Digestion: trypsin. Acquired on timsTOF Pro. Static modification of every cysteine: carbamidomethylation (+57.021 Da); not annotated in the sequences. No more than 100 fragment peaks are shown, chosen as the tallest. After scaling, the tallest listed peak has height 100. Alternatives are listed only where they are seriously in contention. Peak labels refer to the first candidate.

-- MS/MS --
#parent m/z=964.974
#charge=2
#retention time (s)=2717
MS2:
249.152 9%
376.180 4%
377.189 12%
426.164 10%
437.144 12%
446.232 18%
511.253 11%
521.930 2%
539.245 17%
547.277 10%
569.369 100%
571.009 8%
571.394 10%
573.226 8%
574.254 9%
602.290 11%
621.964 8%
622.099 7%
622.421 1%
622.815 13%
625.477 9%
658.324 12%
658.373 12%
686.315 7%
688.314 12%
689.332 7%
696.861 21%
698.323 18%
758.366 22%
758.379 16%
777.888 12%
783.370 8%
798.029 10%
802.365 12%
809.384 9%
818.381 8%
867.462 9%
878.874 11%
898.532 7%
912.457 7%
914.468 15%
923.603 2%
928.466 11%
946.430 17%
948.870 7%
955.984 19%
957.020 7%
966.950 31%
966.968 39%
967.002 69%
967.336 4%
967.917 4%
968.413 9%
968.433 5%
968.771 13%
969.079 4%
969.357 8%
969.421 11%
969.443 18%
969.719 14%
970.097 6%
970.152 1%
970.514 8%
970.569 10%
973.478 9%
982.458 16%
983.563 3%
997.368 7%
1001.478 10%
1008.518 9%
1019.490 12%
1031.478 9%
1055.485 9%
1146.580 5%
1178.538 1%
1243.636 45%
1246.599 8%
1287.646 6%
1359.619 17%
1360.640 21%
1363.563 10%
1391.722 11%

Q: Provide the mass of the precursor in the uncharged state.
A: Mass (neutral) 1927.933 Da, computed as (m/z − 1.00728) × 2.

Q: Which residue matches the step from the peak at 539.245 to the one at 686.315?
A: With a residue mass of 147.068, phenylalanine (F) matches the gap of 147.070.

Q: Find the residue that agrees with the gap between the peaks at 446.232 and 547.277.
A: The interval measures 101.045 and matches threonine (T), residue mass 101.048.

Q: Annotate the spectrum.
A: 376.180 is b3, 446.232 is y4, 511.253 is a4, 539.245 is b4, 547.277 is y5, 658.324 is a5, 686.315 is b5, 758.379 is y7, 783.370 is b6, 955.984 is precursor-H2O 2+, 1001.478 is y9-NH3, 1008.518 is b8, 1146.580 is y10, 1243.636 is y11

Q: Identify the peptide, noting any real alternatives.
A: LFDYFPKPYPNTEAAR 99%

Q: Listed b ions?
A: b3, b4, b5, b6 and b8.

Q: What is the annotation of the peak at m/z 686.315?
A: For m/z 686.315, the assignment is b5: the first 5 residues (LFDYF), charge 1+.

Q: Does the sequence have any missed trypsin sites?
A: No missed cleavages.

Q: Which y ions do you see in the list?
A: y4, y5, y7, y10 and y11.